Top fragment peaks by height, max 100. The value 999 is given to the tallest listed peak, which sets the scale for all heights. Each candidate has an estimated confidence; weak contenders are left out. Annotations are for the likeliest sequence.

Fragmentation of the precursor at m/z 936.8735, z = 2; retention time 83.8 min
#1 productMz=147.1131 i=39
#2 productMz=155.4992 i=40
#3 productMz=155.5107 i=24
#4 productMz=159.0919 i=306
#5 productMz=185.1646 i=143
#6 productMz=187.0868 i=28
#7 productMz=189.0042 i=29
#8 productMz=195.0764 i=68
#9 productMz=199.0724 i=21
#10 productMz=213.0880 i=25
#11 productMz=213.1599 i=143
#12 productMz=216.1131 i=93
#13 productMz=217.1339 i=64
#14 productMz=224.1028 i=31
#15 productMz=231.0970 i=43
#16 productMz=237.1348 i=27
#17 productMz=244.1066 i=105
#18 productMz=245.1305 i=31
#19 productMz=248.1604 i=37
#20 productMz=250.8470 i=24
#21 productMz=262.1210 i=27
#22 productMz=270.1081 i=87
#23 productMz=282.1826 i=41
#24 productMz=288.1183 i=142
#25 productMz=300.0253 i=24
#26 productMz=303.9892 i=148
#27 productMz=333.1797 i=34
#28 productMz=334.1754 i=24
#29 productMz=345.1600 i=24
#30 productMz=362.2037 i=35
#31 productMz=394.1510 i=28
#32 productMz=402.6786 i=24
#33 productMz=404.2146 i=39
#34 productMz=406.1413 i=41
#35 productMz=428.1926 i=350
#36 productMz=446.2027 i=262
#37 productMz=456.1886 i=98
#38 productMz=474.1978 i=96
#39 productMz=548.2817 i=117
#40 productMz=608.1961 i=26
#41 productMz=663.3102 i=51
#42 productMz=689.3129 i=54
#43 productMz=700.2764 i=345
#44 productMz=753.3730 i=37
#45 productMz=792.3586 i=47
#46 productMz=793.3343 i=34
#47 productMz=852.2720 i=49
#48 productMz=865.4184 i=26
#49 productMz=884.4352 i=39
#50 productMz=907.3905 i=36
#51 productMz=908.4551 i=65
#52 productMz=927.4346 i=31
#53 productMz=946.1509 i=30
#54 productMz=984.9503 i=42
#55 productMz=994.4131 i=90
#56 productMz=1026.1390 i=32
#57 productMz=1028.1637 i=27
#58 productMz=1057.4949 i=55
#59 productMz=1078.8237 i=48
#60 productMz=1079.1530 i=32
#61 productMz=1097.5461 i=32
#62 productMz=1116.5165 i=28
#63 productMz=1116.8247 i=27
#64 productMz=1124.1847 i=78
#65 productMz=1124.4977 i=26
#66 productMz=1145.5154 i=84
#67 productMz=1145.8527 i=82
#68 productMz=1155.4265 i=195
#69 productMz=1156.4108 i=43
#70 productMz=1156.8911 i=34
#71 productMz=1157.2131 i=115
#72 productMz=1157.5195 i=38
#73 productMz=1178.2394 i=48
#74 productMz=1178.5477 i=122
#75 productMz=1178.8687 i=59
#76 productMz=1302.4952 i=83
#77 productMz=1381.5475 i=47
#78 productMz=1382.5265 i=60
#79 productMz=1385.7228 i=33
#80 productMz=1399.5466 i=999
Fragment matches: none made
Candidate: no reliable match

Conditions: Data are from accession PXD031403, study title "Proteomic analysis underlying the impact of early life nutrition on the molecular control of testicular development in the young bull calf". The biological source of the sample is Bos taurus. Proteolytic enzyme: trypsin. These are HCD spectra acquired on Q Exactive.